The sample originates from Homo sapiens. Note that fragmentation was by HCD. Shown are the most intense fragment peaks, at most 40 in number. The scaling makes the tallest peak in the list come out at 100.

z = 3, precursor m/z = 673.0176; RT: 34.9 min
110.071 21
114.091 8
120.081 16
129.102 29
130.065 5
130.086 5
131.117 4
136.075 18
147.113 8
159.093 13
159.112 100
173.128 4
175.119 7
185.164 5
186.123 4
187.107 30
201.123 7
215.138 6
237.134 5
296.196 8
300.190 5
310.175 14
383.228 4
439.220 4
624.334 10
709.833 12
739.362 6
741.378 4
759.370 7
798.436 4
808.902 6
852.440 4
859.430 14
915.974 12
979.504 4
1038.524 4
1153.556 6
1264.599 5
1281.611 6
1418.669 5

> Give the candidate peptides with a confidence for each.
SVLTVVHQDWLN[+0.9840]GKEYK, probability 99%

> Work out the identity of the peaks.
y1+ 147.11
y2+ 310.18
y3+ 439.22
y5+ 624.33
y6+ 739.36
y7+ 852.44
y8+ 1038.52
y9+ 1153.56
y10+ 1281.61
y11+ 1418.67
y11++ 709.83
y12++ 759.37
y13++ 808.90
y14++ 859.43
y15++ 915.97
b2+ 187.11
b3+ 300.19
y1-H2O+ 129.10
y1-NH3+ 130.09
b4-H2O+ 383.23
a2+ 159.11
int TV-CO 173.13
int GK 186.12
int TV 201.12
int LT 215.14
int VH 237.13
H immonium 110.07
Y immonium 136.08
W immonium 159.09

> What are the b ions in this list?
b2 and b3.

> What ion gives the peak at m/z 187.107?
The signal at m/z 187.107 corresponds to b2+, namely the first 2 residues (SV), charge 1+.

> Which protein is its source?
Immunoglobulin heavy constant gamma 2 (IGHG2, P01859), residues 183 to 199.